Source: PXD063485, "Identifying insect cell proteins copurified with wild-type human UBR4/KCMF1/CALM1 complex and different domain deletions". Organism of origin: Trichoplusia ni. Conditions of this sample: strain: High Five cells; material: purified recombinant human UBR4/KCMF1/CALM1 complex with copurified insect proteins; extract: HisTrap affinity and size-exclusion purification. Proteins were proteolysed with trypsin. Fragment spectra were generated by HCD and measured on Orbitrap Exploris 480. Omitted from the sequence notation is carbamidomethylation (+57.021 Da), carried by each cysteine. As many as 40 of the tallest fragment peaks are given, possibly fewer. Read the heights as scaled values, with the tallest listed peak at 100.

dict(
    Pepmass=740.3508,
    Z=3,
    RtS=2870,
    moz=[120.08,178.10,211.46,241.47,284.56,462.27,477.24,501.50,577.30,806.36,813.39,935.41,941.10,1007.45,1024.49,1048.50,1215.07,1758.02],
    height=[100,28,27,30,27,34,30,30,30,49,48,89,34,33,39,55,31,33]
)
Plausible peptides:
1. QYHVAVDPNFLENDDLSSR, 0.90
Modified residues: none
Molecular formula: C96H143N27O34
Theoretical neutral mass: 2218.0291 Da
Mass error: +0.7 ppm
Matched intensity: 64%
Bonds covered: 7 of 18
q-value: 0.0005
Source protein: Uncharacterized protein LOC113498449 (LOC113498449, A0A7E5W0W7)
Taxon: Trichoplusia ni
Measured neutral mass: 2218.031 Da
Residues whose order the peaks leave open: Q1-D7, P8-N9, N13-D14, L16-R19
Ion assignments:
120.08 → immonium F
935.41 → y8
1048.50 → y9
806.36 → y7
813.39 → b7
1024.49 → b9
462.27 → y4
1007.45 → b9-NH3
577.30 → y5